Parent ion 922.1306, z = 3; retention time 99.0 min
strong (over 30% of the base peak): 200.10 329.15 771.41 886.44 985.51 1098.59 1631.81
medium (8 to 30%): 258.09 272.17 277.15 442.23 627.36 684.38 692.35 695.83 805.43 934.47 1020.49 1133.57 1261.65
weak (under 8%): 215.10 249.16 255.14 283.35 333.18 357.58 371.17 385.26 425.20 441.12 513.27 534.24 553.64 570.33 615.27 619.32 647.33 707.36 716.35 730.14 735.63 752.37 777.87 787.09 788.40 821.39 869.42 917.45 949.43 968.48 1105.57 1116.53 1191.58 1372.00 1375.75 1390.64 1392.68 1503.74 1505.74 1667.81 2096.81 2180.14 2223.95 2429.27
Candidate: AQEIAQQNHLPC[Carbamidomethyl]IYLVDSGGANLPR
Conf.: 0.99
Modifications: carbamidomethylation on C12
Bonds covered: 17 of 24
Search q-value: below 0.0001
From protein: Methylcrotonoyl-CoA carboxylase beta chain, mitochondrial (mccc2, A0A8C4H512)
Observed mass: 2763.370 Da
Residues whose order the peaks leave open: A1-Q2, Q6-H9, P11-C12, A21-N22, P24-R25
Peak assignments:
272.17 → y2
385.26 → y3
570.33 → y5
627.36 → y6
684.38 → y7
771.41 → y8
886.44 → y9
985.51 → y10
1098.59 → y11
1261.65 → y12
1631.81 → y15
200.10 → b2
329.15 → b3
442.23 → b4
513.27 → b5
1020.49 → b9
1133.57 → b10
1390.64 → b12
695.83 → b12²⁺
1503.74 → b13
752.37 → b13²⁺
255.14 → y2-NH3
277.15 → y5-NH3²⁺
869.42 → y9-NH3
968.48 → y10-NH3
425.20 → b4-NH3
1116.53 → b10-NH3
1105.57 → a10
215.10 → internal-VD
258.09 → internal-PC[Carbamidomethyl]
371.17 → internal-LPC[Carbamidomethyl]
534.24 → internal-PC[Carbamidomethyl]IY
647.33 → internal-PC[Carbamidomethyl]IYL

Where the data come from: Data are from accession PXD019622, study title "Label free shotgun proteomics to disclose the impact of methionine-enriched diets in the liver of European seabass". Derived from Dicentrarchus labrax. Sample details: material: liver; time: 85 days of feeding. enzyme=trypsin. Acquired on Q Exactive.